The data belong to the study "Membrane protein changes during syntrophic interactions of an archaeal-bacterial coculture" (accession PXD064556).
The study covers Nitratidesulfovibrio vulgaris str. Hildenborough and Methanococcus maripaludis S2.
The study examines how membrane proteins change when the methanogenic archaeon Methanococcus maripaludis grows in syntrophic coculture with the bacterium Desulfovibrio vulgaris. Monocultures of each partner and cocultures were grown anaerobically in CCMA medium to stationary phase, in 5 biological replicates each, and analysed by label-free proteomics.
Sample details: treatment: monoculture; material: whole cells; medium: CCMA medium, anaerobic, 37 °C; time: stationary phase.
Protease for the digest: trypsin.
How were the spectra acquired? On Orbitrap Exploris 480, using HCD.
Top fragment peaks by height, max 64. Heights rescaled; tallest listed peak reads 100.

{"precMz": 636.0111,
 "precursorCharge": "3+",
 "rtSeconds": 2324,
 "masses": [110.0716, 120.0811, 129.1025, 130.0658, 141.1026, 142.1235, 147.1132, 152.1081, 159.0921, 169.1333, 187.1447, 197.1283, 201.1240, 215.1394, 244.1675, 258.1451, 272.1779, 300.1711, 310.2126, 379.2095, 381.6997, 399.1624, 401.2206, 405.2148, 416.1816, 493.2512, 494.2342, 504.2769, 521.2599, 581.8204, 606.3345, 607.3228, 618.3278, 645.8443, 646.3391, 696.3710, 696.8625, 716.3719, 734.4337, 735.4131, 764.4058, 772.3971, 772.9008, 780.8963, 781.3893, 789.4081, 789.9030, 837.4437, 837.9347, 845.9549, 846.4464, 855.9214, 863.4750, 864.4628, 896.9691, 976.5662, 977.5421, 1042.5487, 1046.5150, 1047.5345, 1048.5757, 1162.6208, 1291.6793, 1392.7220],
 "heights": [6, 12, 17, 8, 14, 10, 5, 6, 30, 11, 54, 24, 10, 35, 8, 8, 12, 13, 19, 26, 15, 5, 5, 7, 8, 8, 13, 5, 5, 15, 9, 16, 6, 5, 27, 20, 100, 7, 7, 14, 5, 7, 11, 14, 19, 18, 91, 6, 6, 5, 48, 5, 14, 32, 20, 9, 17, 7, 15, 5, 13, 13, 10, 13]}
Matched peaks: y_3 +GRF at 379.2095 | y_4 +N(deam) at 494.2342 | y_5 +I at 607.3228 | y_6 +K at 735.4131 | y_7 +E at 864.4628 | y_8 +I at 977.5421 | y_9 +A at 1048.5757 | y_10 +N at 1162.6208 | y_10++ at 581.8204 | y_11 +E at 1291.6793 | y_11++ at 646.3391 | y_12 +T at 1392.7220 | y_12++ at 696.8625 | y_13++ +W at 789.9030 | y_14++ +L at 846.4464 | y_15++ +T at 896.9691 | b_2 +LT at 215.1394 | b_9 at 1042.5487 | b_13++ at 764.4058 | y_13-H2O++ at 780.8963 | y_13-NH3++ at 781.3893 | y_14-H2O++ at 837.4437 | y_14-NH3++ at 837.9347 | b_2-H2O at 197.1283 | b_3-H2O at 310.2126 | a_2 at 187.1447 | int. EK at 258.1451 | int. LW-CO at 272.1779 | int. LW at 300.1711 | int. TLW at 401.2206 | int. TENA at 416.1816 | imm F at 120.0811 | imm W at 159.0921
Possible sequences:
* LTLWTENAIEKIN(deam)GRF [high, 95%]
Modifications: deamidation on N13 | Share of listed intensity explained: 73% | Backbone bonds with an ion: 13 of 15 | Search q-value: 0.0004 | From protein: Large ribosomal subunit protein uL4 (rpl4, P60846) | Protein's organism: Methanococcus maripaludis | Order not shown by the fragments: G14-F16